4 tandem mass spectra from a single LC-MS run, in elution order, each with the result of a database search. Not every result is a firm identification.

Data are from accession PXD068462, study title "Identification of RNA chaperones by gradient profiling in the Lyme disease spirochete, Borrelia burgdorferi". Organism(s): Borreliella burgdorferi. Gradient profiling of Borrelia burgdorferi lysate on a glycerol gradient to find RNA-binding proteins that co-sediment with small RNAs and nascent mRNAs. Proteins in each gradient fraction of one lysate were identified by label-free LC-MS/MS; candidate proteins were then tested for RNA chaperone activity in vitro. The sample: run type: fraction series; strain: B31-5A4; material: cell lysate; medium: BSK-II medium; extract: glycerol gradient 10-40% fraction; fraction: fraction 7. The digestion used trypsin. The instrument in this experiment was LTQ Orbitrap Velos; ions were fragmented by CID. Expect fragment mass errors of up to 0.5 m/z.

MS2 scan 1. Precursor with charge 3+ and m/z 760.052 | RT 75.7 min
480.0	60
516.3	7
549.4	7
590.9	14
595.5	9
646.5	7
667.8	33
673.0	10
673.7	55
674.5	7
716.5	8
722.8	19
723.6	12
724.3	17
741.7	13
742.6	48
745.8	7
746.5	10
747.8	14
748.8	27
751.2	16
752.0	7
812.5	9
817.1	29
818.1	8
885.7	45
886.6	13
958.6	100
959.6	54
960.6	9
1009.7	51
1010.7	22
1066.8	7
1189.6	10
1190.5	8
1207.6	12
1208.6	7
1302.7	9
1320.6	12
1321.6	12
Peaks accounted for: 667.8 [y11++]; 724.3 [y12++ +I]; 885.7 [y15++ +HAD]; 590.9 [y15+++]; 1009.7 [y17++ +TF]; 722.8 [y18+++ +F]; 1066.8 [b18++]; 673.7 [y17+++ or b17+++]; 817.1 [y14++ or b14++]
Best candidate: LFTFHADIC(+57.02)TLPDTEKQ(+0.98)IK (very low, 30%); else something unlisted (medium, 70%)

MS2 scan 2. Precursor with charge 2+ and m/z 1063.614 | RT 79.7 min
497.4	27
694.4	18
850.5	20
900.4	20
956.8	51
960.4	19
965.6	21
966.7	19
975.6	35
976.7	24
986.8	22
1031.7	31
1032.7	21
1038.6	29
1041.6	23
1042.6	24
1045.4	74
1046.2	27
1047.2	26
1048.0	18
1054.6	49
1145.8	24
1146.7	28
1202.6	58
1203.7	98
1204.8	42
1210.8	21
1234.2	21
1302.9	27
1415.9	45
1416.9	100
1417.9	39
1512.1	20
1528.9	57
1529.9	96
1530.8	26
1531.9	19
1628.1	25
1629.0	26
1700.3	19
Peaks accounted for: 975.6 [y8]; 1145.8 [y10 +AV]; 1202.6 [y11 +G]; 1416.9 [y13 +N(+0.98)V]; 1529.9 [y14 +I]; 1629.0 [y15 +V]; 850.5 [y16++ +A]; 900.4 [y17++ +V]; 497.4 [b6]; 976.7 [y8 isotope]; 1417.9 [y13 isotope]; 1530.8 [y14 isotope]
Best candidate: LVGGVAVIN(+0.98)VGAVTEVELKEK picked at isotope +1 (fairly high, 85%); else LVGGVAVINVGAVTEVELKEK picked at isotope +2 (very low, 5%)
The 1 Da shift has two readings: isotope or deamidation.
Elemental formula: C95H165N23O31
Calculated mass: 2124.2042 Da
Bonds covered: 8 of 20
Residues the ladder does not order: L1-G4, N9-V10, A12-V13, T14-K21

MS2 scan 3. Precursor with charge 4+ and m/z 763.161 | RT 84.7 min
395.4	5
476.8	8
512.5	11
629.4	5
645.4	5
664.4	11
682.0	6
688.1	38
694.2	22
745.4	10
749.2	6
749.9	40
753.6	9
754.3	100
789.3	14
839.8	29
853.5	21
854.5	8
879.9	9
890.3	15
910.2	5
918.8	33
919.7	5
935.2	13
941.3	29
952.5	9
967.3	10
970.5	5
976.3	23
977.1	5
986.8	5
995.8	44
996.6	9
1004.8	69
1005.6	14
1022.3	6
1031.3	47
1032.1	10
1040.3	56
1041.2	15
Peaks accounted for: 789.3 [y15++]; 839.8 [y16++ +T]; 890.3 [y17++ +T]; 918.8 [y18++ +G]; 976.3 [y19++ +D]; 1004.8 [y20++ +G]; 1040.3 [y21++ +A]; 879.9 [y26+++]; 970.5 [b9]; 853.5 [b8-H2O]; 952.5 [b9-H2O]
Best candidate: EVAIKTNDVAGDGTTTATVLAYAIAREGLK picked at isotope +1 (fairly high, 90%)
Elemental formula: C132H222N36O46
Calculated mass: 3047.6139 Da
Bonds covered: 8 of 29
Residues the ladder does not order: E1-I4, K5-V9, T16-K30

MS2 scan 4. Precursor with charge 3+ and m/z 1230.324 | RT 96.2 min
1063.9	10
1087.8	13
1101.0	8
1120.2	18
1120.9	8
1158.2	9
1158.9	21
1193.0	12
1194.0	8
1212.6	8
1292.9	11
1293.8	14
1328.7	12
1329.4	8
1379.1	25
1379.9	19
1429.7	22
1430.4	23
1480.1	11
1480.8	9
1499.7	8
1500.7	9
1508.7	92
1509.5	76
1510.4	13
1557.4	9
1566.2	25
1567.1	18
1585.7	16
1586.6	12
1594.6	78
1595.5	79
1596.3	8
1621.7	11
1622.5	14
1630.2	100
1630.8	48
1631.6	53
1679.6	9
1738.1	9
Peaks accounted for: 1101.0 [y21++]; 1193.0 [y23++ +LA]; 1328.7 [y26++ +ATV]; 1429.7 [y28++ +TT]; 1508.7 [y30++ +GT]; 1594.6 [y32++ +GD]; 1063.9 [y32+++]; 1158.9 [y35+++ +DVA]; 1499.7 [y30-H2O++]; 1480.8 [y29++ or y15-NH3]; 1630.2 [b33++ or y33++]
Best candidate: TNDVAGDGTTTATVLAYAIAREGLKN(+0.98)VSSGINPIGIK (low, 45%); else TNDVAGDGTTTATVLAYAIAREGLKNVSSGIN(+0.98)PIGIK (very low, 25%); else TNDVAGDGTTTATVLAYAIAREGLKNVSSGINPIGIK picked at isotope +1 (very low, 20%)
The 1 Da shift has two readings: isotope or deamidation.